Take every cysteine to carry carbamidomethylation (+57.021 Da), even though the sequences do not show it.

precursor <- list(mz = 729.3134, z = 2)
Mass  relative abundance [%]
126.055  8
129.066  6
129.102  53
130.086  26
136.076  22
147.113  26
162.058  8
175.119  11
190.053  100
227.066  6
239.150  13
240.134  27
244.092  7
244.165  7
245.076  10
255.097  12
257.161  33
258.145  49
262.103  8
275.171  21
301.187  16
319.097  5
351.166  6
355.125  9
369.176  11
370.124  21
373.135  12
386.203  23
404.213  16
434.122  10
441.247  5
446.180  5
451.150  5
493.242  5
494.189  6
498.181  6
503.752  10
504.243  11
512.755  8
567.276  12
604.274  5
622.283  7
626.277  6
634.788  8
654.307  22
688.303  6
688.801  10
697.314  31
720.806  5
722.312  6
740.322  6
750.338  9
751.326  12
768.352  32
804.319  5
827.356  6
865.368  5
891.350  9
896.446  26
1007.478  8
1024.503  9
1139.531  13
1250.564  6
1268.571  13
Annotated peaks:
b1	190.053
y1-H2O	129.102
y2-NH3	258.145
y2-H2O	257.161
y6	768.352
prec-CH4SO²⁺	697.314
y1	147.113
y7	896.446
y1-NH3	130.086
y3-H2O	386.203
y5	654.307
immonium Y	136.076
y2	275.171
b3-CH4SO	370.124
y3	404.213
y10	1268.571
y9	1139.531
y4	567.276
b2-CH4SO	255.097
y6-NH3	751.326
int EDQ	373.135
y8-NH3²⁺	504.243
int ED	245.076
y8-H2O²⁺	503.752
b3	434.122
b7	891.350
y8	1024.503
int EDQ-H2O	355.125
y6-H2O	750.338
y8-NH3	1007.478
y10²⁺	634.788
a1	162.058
y8²⁺	512.755
int DQ	244.092
b4-CH4SO	498.181
int ED-H2O	227.066
y10-NH3²⁺	626.277
b6-CH4SO	740.322
y10-H2O	1250.564
int NSYE	494.189
b7-CH4SO	827.356
b2	319.097
int KNSY	493.242
b7²⁺	446.180
b6	804.319
prec-NH3²⁺	720.806
Candidate: [Acetyl]-M[Oxidation]EDQKNSYEQK
Assignment confidence: firm, 99%
Other contenders: none in contention
Elemental formula: C59H92N16O25S
Theoretical neutral mass: 1456.6140 Da
Cleavages seen: 10 of 10
From protein: TRAF3-interacting JNK-activating modulator (TRAF3IP3, Q9Y228)
Taxon: Homo sapiens
Order not shown by the fragments: none

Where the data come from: Taxonomy: Homo sapiens. Sample details: clinical group: histologically normal; time: adult; material: B cells; extract: SDS-PAGE gel protein fractionation; method: gel fractionation, LTQ Orbitrap Elite; fraction: 18. Fragmented using HCD.